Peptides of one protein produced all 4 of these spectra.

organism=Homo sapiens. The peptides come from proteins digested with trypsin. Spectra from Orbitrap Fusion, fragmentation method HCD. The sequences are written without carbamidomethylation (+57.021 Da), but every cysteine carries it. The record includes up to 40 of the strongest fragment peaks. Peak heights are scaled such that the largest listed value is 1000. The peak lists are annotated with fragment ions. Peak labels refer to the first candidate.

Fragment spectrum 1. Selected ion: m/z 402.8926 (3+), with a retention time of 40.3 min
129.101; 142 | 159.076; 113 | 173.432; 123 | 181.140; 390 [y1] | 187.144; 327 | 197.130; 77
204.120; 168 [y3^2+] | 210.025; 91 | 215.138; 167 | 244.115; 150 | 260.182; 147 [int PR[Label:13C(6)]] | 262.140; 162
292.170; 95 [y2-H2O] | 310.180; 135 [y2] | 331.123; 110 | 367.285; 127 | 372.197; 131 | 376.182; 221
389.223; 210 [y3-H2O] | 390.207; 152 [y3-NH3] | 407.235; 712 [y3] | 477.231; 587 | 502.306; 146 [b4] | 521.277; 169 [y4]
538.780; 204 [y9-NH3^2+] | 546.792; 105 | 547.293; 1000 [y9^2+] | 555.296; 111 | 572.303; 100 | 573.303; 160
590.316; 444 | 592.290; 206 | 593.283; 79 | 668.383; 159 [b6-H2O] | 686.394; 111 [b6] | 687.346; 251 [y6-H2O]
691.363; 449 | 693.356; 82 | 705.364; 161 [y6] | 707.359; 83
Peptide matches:
  LPR[Label:13C(6)]EPSNPER[Label:13C(6)]: 99%

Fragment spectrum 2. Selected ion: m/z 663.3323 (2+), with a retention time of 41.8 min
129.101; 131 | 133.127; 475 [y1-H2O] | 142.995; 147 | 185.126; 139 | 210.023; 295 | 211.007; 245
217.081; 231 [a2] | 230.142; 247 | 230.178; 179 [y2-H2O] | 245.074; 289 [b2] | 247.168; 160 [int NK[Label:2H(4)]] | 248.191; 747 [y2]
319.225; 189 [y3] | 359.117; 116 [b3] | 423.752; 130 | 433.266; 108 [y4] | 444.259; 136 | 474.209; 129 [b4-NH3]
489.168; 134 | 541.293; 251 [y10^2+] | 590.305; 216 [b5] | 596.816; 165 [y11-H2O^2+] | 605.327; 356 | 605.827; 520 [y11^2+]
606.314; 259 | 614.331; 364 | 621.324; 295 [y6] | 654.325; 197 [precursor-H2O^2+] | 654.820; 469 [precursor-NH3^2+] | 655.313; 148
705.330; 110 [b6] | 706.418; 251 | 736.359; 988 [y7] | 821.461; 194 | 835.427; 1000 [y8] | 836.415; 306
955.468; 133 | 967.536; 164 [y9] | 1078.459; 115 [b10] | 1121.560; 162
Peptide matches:
  DENK[Label:2H(4)]VDGMNAPK[Label:2H(4)]: 99%

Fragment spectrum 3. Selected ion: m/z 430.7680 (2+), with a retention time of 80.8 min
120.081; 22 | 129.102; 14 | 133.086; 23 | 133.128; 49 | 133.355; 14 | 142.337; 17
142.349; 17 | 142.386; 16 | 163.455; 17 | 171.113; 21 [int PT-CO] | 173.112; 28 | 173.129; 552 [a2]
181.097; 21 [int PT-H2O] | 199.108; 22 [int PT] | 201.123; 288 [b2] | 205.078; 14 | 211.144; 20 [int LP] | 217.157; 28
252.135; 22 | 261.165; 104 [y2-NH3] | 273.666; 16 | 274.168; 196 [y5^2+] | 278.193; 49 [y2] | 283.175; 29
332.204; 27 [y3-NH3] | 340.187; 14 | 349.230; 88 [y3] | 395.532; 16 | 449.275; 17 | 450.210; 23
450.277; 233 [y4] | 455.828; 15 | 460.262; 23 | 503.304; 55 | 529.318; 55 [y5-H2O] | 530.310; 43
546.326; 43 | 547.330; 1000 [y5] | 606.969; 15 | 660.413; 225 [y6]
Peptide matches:
  SILPTAPR[Label:13C(6)]: 99%

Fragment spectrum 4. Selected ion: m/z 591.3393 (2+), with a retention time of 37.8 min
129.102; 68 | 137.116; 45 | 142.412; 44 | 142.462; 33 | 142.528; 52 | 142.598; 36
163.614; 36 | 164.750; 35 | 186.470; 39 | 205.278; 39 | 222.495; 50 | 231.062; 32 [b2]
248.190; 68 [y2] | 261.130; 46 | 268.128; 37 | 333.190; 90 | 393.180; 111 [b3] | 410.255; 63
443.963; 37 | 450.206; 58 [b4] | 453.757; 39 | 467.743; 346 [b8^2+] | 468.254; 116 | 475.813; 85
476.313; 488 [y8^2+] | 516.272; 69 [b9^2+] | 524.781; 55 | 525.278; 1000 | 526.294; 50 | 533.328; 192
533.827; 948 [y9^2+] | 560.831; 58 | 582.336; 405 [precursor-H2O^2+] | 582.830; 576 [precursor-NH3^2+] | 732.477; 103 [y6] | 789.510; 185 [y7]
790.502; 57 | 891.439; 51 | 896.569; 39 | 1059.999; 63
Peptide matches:
  DDR[Label:13C(6)]GPPQR[Label:13C(6)]PK[Label:2H(4)]: 99%

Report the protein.
Eukaryotic translation initiation factor 4B (EIF4B, P23588).

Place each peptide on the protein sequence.
SILPTAPR (71-78), LPREPSNPER (126-135), DDRGPPQRPK (324-333), DENKVDGMNAPK (526-537).

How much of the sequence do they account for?
The peptides include 40 of the 611 residues of the protein (7%).